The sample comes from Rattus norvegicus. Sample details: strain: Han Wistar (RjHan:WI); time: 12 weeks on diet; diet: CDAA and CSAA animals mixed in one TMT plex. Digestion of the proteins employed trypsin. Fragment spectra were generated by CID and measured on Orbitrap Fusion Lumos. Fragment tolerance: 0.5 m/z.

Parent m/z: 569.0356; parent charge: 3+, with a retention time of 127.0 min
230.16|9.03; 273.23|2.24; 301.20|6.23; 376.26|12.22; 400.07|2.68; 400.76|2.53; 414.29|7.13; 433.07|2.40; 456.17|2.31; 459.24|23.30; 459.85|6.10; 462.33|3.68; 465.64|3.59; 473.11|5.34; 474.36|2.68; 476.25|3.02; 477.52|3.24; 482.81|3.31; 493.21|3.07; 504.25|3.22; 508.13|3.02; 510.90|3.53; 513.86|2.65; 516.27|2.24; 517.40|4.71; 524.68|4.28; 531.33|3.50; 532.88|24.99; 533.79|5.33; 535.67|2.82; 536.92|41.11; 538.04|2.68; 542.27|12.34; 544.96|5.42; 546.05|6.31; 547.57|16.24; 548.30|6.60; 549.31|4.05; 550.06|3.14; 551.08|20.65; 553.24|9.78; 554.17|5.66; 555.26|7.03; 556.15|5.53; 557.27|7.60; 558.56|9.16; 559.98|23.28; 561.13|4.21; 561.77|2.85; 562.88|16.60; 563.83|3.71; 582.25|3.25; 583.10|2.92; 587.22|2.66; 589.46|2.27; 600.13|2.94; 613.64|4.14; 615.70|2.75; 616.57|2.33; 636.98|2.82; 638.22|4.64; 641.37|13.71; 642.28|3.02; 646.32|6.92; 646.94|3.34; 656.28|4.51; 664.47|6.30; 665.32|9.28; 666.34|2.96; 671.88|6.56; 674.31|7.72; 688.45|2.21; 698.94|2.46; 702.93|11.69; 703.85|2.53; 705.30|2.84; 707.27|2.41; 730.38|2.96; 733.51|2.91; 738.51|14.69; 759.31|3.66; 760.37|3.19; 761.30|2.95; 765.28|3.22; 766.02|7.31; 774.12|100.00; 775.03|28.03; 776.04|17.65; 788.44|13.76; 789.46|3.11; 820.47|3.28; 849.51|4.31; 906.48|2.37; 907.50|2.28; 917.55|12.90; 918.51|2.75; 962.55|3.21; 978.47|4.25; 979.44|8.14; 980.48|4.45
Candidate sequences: {"[TMT6plex]-ALQVFPSK[TMT6plex]K[TMT6plex]": "99%"}
Modified residues: a TMT 6/10/11-plex tag on the N-terminus, a TMT 6/10/11-plex tag on K8 and a TMT 6/10/11-plex tag on K9; Intensity explained: 22%; Bond coverage: 8 of 8; Precursor neutral mass: 1704.085 Da
Annotation: 376.26 y1+; 733.51 y2+; 820.47 y3+; 917.55 y4+; 459.24 y4++; 532.88 y5++; 702.93 y8++; 301.20 b1+; 414.29 b2+; 542.27 b3+; 641.37 b4+; 788.44 b5+; 665.32 b8++; 642.28 b4+ isotope; 789.46 b5+ isotope; 918.51 y4+ isotope